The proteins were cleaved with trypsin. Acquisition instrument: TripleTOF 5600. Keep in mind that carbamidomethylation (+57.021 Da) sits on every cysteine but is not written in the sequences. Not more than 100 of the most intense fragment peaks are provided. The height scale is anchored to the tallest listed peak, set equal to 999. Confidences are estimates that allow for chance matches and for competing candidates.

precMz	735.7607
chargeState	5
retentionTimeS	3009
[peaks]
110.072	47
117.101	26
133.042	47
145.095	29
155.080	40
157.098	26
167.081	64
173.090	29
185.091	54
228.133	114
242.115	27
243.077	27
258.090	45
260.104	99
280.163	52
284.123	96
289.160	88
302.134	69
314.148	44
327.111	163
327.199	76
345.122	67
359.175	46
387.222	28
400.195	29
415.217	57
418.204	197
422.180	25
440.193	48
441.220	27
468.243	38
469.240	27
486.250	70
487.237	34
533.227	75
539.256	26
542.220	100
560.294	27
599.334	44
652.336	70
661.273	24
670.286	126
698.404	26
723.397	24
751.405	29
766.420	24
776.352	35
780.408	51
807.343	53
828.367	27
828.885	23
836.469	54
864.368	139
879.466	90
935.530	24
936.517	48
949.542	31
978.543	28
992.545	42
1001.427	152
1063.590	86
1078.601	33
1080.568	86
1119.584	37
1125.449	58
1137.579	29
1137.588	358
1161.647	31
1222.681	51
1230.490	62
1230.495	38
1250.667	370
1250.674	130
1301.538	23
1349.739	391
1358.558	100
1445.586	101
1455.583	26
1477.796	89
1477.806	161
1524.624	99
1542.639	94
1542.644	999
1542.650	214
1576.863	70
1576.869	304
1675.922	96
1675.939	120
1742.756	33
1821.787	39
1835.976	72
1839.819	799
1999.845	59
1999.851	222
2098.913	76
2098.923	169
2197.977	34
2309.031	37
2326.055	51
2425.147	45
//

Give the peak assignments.
110.072 (immonium H) | 133.042 (immonium C(cam)) | 145.095 (a2) | 155.080 (b2-H2O) | 157.098 (internal-PS-CO) | 167.081 (internal-PS-H2O) | 173.090 (b2) | 185.091 (internal-PS) | 228.133 (internal-VQ) | 242.115 (internal-PSG) | 258.090 (internal-CP) | 260.104 (internal-VC) | 284.123 (b3-H2O) | 289.160 (y3) | 302.134 (b3) | 327.111 (internal-CPS-H2O) | 327.199 (internal-VQV) | 345.122 (internal-CPS) | 359.175 (internal-VVC) | 387.222 (a4) | 400.195 (y4-H2O) | 415.217 (b4) | 418.204 (y4) | 468.243 (b5-H2O) | 486.250 (b5) | 533.227 (y5) | 560.294 (b12-H2O++) | 599.334 (b6) | 670.286 (y6) | 698.404 (b7) | 807.343 (y7) | 828.367 (y17++) | 864.368 (y8) | 936.517 (b9) | 1001.427 (y9) | 1080.568 (b11) | 1119.584 (b12-H2O) | 1137.588 (b12) | 1222.681 (a13) | 1230.495 (y12) | 1250.674 (b13) | 1301.538 (y13) | 1349.739 (b14) | 1358.558 (y14) | 1445.586 (y15) | 1477.796 (b15) | 1524.624 (y16-H2O) | 1542.644 (y16) | 1576.869 (b16) | 1675.939 (b17) | 1742.756 (y18) | 1821.787 (y19-H2O) | 1835.976 (b18) | 1839.819 (y19) | 1999.845 (y20) | 2098.913 (y21) | 2197.977 (y22) | 2309.031 (y23-NH3) | 2326.055 (y23)

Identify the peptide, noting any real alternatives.
* ATEIAIVTHGSGIVQVVCPSIPSGAGGDHGHHDEGGR | 99%

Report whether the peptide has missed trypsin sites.
None present.

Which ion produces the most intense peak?
Ion y16 is the peak at m/z 1542.644: the last 16 residues (PSGAGGDHGHHDEGGR), charge 1+.

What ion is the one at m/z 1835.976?
The signal at m/z 1835.976 corresponds to b18, namely the first 18 residues (ATEIAIVTHGSGIVQVVC), charge 1+.